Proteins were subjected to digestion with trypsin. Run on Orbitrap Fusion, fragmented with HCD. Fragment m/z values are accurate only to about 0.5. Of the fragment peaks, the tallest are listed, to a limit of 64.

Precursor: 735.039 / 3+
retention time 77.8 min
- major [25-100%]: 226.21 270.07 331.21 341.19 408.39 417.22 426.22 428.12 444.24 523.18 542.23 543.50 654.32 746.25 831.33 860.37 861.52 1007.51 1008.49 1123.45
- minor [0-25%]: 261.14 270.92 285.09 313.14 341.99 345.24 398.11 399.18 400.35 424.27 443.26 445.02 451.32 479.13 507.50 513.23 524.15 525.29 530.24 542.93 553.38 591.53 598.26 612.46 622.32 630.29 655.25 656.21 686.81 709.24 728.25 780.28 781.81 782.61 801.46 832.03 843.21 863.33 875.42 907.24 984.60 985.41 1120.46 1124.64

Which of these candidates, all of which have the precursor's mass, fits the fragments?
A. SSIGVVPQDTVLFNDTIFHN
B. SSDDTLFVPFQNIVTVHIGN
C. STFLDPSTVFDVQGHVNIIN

It's A: SSIGVVPQDTVLFNDTIFHN. Match counts for b and y ions: 13 for A, 2 for B and 3 for C.

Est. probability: 0.99
Marked peaks: 270.07 y2 | 1007.51 y8 | 417.22 y3 | 860.37 y7 | 831.33 y14 2+ | 426.22 b5-H2O | 444.24 b5 | 746.25 y6 | 542.23 b11 2+ | 861.52 y7 M+1 | 984.60 b10 | 530.24 y4 | 345.24 b4 | 1120.46 y9 | 513.23 y4-NH3 | 525.29 b6-H2O | 782.61 y13 2+ | 622.32 b7-H2O